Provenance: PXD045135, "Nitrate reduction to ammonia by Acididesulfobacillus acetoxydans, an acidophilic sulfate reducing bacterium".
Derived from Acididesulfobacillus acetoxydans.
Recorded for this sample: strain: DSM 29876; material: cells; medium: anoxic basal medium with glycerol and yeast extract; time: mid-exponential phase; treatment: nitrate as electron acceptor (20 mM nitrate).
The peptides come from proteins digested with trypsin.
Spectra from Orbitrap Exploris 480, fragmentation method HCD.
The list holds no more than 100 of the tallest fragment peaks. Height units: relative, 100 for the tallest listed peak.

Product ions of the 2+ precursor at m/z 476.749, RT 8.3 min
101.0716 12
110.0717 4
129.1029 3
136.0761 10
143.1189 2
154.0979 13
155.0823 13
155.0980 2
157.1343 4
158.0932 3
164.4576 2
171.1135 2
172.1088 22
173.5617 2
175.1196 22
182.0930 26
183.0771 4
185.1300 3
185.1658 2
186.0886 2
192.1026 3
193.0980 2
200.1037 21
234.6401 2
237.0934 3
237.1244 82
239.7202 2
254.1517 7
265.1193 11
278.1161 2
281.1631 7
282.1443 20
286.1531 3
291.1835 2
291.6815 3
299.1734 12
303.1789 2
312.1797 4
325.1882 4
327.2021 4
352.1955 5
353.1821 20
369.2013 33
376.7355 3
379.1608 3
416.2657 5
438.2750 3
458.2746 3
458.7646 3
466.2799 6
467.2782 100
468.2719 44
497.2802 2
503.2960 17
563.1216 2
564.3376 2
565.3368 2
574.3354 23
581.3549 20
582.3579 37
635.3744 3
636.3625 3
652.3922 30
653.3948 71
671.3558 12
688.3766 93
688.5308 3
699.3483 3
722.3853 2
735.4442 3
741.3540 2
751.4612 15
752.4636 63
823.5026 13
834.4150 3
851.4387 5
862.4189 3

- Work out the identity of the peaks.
  y1+ = 175.1196, y2+ = 303.1789, y3+ = 416.2657, y4+ = 503.2960, y5+ = 574.3354, y6+ = 688.3766, y7+ = 851.4387, b2+ = 265.1193, b3+ = 379.1608, y1-NH3+ = 158.0932, y2-NH3+ = 286.1531, y6-NH3+ = 671.3558, y7-NH3+ = 834.4150, a2+ = 237.1244, immonium Q = 101.0716, immonium Y = 136.0761

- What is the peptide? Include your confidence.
  TYNASIQR
How sure: 99%
Another precursor seems to contribute: QAVALVGHR, 2+, precursor 475.78. Ions: b2+ = 200.1037, b3+ = 299.1734, y2+ = 312.1797, y3+ = 369.2013, y4+ = 468.2719, y5+ = 581.3549, y6+ = 652.3922, y7+ = 751.4612